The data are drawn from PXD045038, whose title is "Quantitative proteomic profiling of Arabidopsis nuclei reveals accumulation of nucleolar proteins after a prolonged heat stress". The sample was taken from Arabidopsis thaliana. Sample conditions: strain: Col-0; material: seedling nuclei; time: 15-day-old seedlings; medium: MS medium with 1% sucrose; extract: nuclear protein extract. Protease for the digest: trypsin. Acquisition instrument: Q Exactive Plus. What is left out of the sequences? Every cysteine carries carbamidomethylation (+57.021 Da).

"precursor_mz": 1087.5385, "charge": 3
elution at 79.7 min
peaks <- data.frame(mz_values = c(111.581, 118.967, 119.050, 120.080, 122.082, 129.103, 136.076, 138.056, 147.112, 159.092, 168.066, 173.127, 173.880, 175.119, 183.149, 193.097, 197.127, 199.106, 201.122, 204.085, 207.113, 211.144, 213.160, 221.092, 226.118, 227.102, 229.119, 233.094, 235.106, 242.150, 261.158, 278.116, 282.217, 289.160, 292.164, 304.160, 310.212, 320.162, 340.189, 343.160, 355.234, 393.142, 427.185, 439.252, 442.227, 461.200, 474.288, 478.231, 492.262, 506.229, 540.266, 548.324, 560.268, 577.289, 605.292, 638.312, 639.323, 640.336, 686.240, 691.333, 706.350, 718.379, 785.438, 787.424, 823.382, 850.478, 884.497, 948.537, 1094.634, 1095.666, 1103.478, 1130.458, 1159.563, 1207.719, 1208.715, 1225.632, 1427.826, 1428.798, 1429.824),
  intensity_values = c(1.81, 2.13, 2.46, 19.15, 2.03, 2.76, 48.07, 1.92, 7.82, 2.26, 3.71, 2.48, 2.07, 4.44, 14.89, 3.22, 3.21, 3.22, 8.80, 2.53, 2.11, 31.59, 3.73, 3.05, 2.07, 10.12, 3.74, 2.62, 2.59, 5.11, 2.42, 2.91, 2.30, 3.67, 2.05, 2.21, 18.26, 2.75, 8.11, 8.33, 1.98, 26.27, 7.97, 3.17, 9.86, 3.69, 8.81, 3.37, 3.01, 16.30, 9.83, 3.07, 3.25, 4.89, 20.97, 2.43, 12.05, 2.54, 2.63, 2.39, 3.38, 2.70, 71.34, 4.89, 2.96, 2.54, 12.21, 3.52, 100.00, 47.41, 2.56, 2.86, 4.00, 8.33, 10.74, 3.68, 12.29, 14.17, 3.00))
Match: YNDLVTDM[Oxidation]TNMGYSLVGYLPLVPVDDIVK [possible, 50%]; alternatively YNDLVTDMTNM[Oxidation]GYSLVGYLPLVPVDDIVK [possible, 40%]
Localization is not certain.
Precursor neutral mass: 3259.594 Da
Identified fragments (best match): 129.103 -> y1-H2O, 136.076 -> imm(Y), 147.112 -> y1, 173.127 -> internal VT-CO, 183.149 -> internal LP-CO, 193.097 -> internal GY-CO, 197.127 -> internal VP, 201.122 -> internal VT, 211.144 -> internal LP, 213.160 -> internal LV, 221.092 -> internal GY, 229.119 -> internal DL, 278.116 -> b2, 310.212 -> internal PLV, 320.162 -> internal VGY, 343.160 -> internal NDL, 393.142 -> b3, 427.185 -> internal PVDD, 442.227 -> internal NDLV, 474.288 -> y4, 478.231 -> a4, 506.229 -> b4, 540.266 -> internal PVDDI, 605.292 -> b5, 706.350 -> b6, 785.438 -> y7, 884.497 -> y8, 1094.634 -> y10, 1207.719 -> y11, 1208.715 -> y11 M+1, 1427.826 -> y13